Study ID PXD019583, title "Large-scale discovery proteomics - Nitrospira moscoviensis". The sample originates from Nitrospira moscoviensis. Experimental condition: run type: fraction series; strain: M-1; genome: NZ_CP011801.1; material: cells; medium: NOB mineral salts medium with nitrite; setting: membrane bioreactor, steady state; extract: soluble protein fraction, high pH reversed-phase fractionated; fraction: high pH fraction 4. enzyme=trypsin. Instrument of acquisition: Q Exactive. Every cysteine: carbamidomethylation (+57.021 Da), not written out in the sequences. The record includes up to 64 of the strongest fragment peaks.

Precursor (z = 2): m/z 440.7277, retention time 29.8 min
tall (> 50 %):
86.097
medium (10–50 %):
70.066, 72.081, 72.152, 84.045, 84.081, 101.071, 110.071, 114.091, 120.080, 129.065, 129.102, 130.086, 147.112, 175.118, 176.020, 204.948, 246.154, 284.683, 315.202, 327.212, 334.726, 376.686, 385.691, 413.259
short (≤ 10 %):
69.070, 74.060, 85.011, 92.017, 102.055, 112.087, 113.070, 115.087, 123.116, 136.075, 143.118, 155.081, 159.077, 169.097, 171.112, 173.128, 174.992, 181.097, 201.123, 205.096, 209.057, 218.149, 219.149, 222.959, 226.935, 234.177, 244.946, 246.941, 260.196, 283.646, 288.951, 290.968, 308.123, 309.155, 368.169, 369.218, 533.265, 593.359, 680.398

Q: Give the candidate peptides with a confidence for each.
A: LSFATDAR - 95%

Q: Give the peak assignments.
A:
imm. T 74.060
imm. L/I 86.097
imm. R-NH3 112.087
imm. F 120.080
a2 173.128
y1 175.118
b2 201.123
y2 246.154
y5 533.265